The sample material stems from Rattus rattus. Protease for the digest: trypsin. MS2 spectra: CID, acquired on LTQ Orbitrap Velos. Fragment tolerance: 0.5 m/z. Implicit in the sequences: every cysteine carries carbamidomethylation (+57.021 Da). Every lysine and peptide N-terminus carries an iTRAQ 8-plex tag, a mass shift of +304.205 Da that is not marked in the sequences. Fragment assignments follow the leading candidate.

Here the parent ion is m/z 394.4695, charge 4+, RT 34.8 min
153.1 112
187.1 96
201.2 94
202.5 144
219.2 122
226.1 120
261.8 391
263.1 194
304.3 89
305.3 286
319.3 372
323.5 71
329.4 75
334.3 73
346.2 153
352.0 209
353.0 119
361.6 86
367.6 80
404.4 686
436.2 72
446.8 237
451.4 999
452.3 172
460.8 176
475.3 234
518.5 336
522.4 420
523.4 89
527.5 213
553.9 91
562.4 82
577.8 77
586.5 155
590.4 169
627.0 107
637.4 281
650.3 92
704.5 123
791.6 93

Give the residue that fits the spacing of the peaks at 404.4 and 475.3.
Difference 70.9, in line with alanine (A) (residue mass 71.0).

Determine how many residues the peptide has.
9 amino acid residues.

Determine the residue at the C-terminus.
K (lysine).

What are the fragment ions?
y1 +K (451.4), y2 +A (522.4), y2++ (261.8), y3 +D (637.4), y3++ (319.3), y5++ +SF (436.2), y8++ +ADN (586.5), b1 +V (404.4), b2 +A (475.3), b3 +D (590.4), b4 +N (704.5), b5 +S (791.6), b7++ +FD (527.5), b6-H2O++ (460.8), b7-H2O++ (518.5), b8-H2O++ (553.9), a3 (562.4), y1 isotope (452.3), y2 isotope (523.4)

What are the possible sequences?
1) VADNSFDAK: 99%

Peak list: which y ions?
y1, y2, y3, y5 and y8.